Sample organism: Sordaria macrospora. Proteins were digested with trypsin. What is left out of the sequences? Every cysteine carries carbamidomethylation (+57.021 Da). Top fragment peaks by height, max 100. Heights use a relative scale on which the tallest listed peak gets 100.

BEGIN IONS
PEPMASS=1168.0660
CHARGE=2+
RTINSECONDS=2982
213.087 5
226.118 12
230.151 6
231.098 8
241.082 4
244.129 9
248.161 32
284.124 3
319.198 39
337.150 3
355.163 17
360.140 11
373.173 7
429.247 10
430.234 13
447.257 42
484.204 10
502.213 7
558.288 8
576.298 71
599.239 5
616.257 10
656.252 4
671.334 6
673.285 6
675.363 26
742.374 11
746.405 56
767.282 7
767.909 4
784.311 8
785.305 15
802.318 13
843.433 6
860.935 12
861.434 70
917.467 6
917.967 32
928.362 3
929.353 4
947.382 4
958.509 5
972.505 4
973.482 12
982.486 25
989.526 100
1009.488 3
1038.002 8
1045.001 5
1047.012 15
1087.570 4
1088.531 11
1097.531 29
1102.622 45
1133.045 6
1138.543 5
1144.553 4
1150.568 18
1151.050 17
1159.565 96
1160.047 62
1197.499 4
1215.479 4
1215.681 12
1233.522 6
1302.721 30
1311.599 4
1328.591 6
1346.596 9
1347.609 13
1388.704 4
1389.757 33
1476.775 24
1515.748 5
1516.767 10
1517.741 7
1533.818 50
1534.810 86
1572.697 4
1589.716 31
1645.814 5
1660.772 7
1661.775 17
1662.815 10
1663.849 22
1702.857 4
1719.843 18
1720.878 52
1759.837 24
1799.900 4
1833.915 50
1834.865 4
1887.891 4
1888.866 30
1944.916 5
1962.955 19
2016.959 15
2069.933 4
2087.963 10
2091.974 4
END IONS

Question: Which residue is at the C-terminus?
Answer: K, that is, lysine.

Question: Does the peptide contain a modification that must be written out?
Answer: Nope.

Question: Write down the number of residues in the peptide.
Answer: 23 residues in total.

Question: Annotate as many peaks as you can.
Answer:
248.161	y2+ +TK
319.198	y3+ +A
447.257	y4+ +Q
576.298	y5+ +E
675.363	y6+ +V
746.405	y7+ +A
861.434	y8+ +D
989.526	y9+ +K
1102.622	y10+ +I
1215.681	y11+ +L
1302.721	y12+ +S
1389.757	y13+ +S
1476.775	y14+ +S
1533.818	y15+ +G
1719.843	y17+ +GE
1833.915	y18+ +N
917.467	y18++
1962.955	y19+ +E
2091.974	y20+ +E
244.129	b3+ +AAT
373.173	b4+ +E
502.213	b5+ +E
616.257	b6+ +N
673.285	b7+ +G
802.318	b8+ +E
1233.522	b13+
1346.596	b14+ +I
1589.716	b16+ +KD
1660.772	b17+ +A
1759.837	b18+ +V
1888.866	b19+ +E
2016.959	b20+ +Q
2087.963	b21+ +A
230.151	y2-H2O+
429.247	y4-H2O+
430.234	y4-NH3+
558.288	y5-H2O+
843.433	y8-H2O+
972.505	y9-NH3+
1516.767	y15-NH3+
1645.814	y16-NH3+
1702.857	y17-NH3+
1944.916	y19-H2O+
973.482	y19-NH3++
1038.002	y20-NH3++
1088.531	y21-NH3++
226.118	b3-H2O+
355.163	b4-H2O+
484.204	b5-H2O+
599.239	b6-NH3+
656.252	b7-NH3+
784.311	b8-H2O+
785.305	b8-NH3+
928.362	b10-H2O+
929.353	b10-NH3+
1328.591	b14-H2O+
1572.697	b16-NH3+
2069.933	b21-H2O+
1159.565	prec-NH3++
213.087	int. TE-H2O
231.098	int. TE
360.140	int. TEE
1347.609	b14+ M+1
1534.810	y15+ M+1

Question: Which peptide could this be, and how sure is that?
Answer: {"AATEENGEGSSSLIKDAVEQATK": "99%"}

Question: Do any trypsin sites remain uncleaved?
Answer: 1; cleavage was missed after K15.